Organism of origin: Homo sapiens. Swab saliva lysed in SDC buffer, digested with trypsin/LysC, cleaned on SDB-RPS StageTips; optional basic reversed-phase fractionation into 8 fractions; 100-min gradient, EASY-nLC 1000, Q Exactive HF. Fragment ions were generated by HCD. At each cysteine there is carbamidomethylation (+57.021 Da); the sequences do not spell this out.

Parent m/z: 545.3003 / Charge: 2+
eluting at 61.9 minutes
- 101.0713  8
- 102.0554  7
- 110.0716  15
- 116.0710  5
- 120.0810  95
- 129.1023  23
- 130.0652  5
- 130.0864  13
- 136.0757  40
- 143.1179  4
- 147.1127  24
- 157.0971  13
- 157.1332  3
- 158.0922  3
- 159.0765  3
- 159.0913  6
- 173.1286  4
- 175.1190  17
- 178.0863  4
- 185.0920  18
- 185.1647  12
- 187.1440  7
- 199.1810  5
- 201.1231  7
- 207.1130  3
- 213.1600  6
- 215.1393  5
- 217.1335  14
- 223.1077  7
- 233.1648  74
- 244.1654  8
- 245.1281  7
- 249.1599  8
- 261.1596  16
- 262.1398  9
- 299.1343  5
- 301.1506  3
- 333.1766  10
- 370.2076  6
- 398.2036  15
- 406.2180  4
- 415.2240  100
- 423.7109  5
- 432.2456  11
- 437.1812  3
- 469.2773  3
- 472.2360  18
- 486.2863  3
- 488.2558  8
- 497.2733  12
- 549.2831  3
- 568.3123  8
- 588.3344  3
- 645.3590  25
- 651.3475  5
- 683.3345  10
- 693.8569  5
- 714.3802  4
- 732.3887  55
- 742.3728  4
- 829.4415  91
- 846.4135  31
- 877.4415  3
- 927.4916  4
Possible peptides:
  IFPSGGVVADK: 0.99
Modifications: none
Theoretical neutral mass: 1088.5866 Da
Mass error: -0.5 ppm
Backbone bonds with an ion: 8 of 10
From protein: Alpha-2-macroglobulin-like protein 1 (A2ML1, A8K2U0)
Protein positions: 539-549
Stretches of unproven order: I1-F2, G6-V7
Peak identities: 147.1127 = y1, 262.1398 = y2, 333.1766 = y3, 432.2456 = y4, 588.3344 = y6, 645.3590 = y7, 732.3887 = y8, 829.4415 = y9, 415.2240 = y9^2+, 261.1596 = b2, 129.1023 = y1-18, 130.0864 = y1-17, 714.3802 = y8-18, 406.2180 = y9-18^2+, 233.1648 = a2, 157.0971 = int GV, 185.0920 = int PS, 217.1335 = int FP-28, 245.1281 = int FP, 299.1343 = int PSGG, 301.1506 = int SGGV, 398.2036 = int PSGGV, 497.2733 = int PSGGVV, 120.0810 = immonium F